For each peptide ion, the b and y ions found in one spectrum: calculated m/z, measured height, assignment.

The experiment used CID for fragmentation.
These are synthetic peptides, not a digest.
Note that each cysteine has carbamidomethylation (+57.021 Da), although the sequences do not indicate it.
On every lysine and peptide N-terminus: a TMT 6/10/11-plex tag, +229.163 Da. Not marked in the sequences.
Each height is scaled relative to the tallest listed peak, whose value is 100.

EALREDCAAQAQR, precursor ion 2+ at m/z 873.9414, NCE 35
[303.178,1] = y2
[359.213,6] = b1
[374.215,2] = y3
[430.250,5] = b2
[472.256,3] = b6^2+
[502.273,3] = y4
[543.334,5] = b3
[573.310,3] = y5
[587.790,1] = b8^2+
[623.308,2] = b9^2+
[644.347,5] = y6
[659.320,2] = y11^2+
[687.338,8] = b10^2+
[694.839,58] = y12^2+
[699.435,7] = b4
[722.856,9] = b11^2+
[786.885,26] = b12^2+
[804.378,100] = y7
[828.478,27] = b5
[919.405,12] = y8
[943.505,90] = b6
[1048.448,10] = y9
[1103.535,1] = b7
[1174.572,3] = b8
[1204.549,1] = y10
[1245.609,4] = b9
[1373.668,6] = b10
[1388.670,2] = y12
[1444.705,5] = b11
[1572.764,17] = b12

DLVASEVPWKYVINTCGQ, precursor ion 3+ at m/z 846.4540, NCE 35
[345.197,3] = b1
[364.129,4] = y3
[458.281,3] = b2
[465.176,4] = y4
[557.350,1] = b3
[579.219,13] = y5
[628.387,2] = b4
[656.350,3] = y9^2+
[692.303,14] = y6
[715.419,5] = b5
[791.372,6] = y7
[792.464,30] = b10^2+
[797.916,27] = y11^2+
[873.995,16] = b11^2+
[923.529,55] = b12^2+
[943.530,12] = b7
[954.435,6] = y8
[955.488,2] = y14^2+
[980.071,100] = b13^2+
[991.006,1] = y15^2+
[1037.093,22] = b14^2+
[1087.617,36] = b15^2+
[1097.082,3] = y17^2+
[1167.632,27] = b16^2+
[1196.143,6] = b17^2+

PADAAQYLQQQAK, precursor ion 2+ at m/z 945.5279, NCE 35
[376.276,17] = y1
[398.260,10] = b2
[447.313,16] = y2
[513.287,100] = b3
[575.371,14] = y3
[584.324,21] = b4
[655.361,21] = b5
[703.430,19] = y4
[782.420,2] = y12^2+
[783.420,45] = b6
[831.489,23] = y5
[946.483,6] = b7
[1059.567,26] = b8
[1107.636,30] = y7
[1187.626,20] = b9
[1235.695,18] = y8
[1306.732,17] = y9
[1315.684,12] = b10
[1377.769,74] = y10
[1443.743,11] = b11
[1492.796,9] = y11
[1514.780,11] = b12
[1563.833,3] = y12